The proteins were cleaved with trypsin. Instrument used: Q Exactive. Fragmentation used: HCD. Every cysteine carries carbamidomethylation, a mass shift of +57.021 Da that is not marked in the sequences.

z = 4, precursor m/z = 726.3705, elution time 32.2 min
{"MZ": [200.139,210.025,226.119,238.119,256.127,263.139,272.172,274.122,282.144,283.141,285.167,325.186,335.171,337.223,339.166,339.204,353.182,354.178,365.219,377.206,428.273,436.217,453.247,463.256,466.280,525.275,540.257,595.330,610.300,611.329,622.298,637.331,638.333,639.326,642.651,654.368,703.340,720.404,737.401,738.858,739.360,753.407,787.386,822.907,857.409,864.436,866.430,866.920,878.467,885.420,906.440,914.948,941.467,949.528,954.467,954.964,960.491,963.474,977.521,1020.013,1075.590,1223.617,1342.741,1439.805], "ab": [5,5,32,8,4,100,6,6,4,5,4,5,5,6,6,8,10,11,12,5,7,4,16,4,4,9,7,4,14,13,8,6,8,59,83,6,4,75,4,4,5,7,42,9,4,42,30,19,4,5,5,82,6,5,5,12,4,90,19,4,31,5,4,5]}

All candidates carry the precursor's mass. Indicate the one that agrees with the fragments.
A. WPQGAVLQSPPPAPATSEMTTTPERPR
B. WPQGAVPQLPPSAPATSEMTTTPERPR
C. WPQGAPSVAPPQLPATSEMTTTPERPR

Answer: B
Looking at matched b and y ions, we get 9 for A, 16 for B and 7 for C.

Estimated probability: 0.99
Assignments: y2 (272.172), y3 (428.273), y5 (654.368), y12++ (703.340), y13++ (738.858), y14++ (787.386), y15++ (822.907), y17++ (914.948), y17+++ (610.300), y18++ (963.474), y18+++ (642.651), y19++ (1020.013), b5 (540.257), b6 (639.326), b8 (864.436), b9 (977.521), y6-H2O (737.401), y16-H2O++ (857.409), y17-NH3++ (906.440), y18-H2O++ (954.467), y18-NH3++ (954.964), b6-NH3 (622.298), b9-NH3 (960.491), a6 (611.329), a9 (949.528), internal PQ (226.119), internal PSA-H2O (238.119), internal PSA (256.127), internal PPS (282.144), internal PQG (283.141), internal VPQ (325.186), internal PQL (339.204), internal PPSA (353.182), internal PQGA (354.178), internal PQGAV (453.247), y13++ iso1 (739.360)